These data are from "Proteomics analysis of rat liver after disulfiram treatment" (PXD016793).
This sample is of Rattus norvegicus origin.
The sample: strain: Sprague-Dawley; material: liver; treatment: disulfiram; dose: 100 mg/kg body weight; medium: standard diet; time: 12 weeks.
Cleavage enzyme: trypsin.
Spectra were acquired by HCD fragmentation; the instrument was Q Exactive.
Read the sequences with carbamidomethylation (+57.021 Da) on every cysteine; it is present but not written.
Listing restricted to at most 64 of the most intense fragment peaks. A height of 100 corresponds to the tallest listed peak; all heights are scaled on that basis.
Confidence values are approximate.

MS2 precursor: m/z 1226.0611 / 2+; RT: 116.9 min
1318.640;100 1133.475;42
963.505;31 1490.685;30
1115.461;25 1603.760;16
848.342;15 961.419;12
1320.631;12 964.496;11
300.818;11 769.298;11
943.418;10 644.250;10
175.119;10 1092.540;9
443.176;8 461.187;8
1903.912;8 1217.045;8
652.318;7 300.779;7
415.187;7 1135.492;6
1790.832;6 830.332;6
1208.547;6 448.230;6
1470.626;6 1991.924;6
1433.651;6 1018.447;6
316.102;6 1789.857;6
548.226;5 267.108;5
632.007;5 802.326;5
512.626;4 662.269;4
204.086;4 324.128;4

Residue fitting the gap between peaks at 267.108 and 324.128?
The spacing comes out at 57.020. That corresponds to glycine (G), residue mass 57.021.

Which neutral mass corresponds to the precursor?
2450.108 Da, i.e. (m/z − 1.00728) × 2.

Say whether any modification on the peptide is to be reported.
Modifications to report: none.

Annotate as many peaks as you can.
175.12 = y1, 267.11 = b2, 324.13 = b3, 443.18 = b4-18, 448.23 = y3, 461.19 = b4, 548.23 = b5, 644.25 = b6-18, 652.32 = y5, 662.27 = b6, 830.33 = b7-18, 848.34 = b7, 943.42 = b8-18, 961.42 = b8, 963.51 = y8, 1018.45 = b9, 1092.54 = y9, 1115.46 = b10-18, 1133.48 = b10, 1217.05 = precursor-18(2+), 1318.64 = y11, 1433.65 = y12, 1490.69 = y13, 1603.76 = y14, 1789.86 = y15, 1903.91 = y16

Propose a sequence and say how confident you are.
- EHGHSNWLGDPEEPLTGFSWR [almost certain]

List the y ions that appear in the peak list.
y1, y3, y5, y8, y9, y11, y12, y13, y14, y15 and y16.

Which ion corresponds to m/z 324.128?
m/z: 324.128 | Ion: b3 | Description: the first 3 residues (EHG), charge 1+